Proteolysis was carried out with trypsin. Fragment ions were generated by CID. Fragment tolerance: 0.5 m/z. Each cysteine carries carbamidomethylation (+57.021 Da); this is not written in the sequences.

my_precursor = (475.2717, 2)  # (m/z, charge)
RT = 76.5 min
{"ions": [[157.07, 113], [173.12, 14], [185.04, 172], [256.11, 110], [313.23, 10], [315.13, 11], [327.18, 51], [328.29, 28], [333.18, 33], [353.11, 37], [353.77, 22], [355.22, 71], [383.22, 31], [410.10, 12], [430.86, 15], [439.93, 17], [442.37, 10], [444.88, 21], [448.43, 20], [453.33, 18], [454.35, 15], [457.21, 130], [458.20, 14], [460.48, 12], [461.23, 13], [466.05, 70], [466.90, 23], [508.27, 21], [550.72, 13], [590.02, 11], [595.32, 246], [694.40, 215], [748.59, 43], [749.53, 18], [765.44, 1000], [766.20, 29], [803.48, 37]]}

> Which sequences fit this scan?
* AIAVSDFVK, 0.99

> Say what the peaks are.
a2 at 157.07, b2 at 185.04, b3 at 256.11, a4 at 327.18, b4 at 355.22, y7^2 at 383.22, y4 at 508.27, y5 at 595.32, y6 at 694.40, y7 at 765.44, b8 at 803.48

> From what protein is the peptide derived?
Uncharacterized sugar kinase YdjE (ydjE, O34768), residues 187 to 195.

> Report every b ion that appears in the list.
b2, b3, b4 and b8.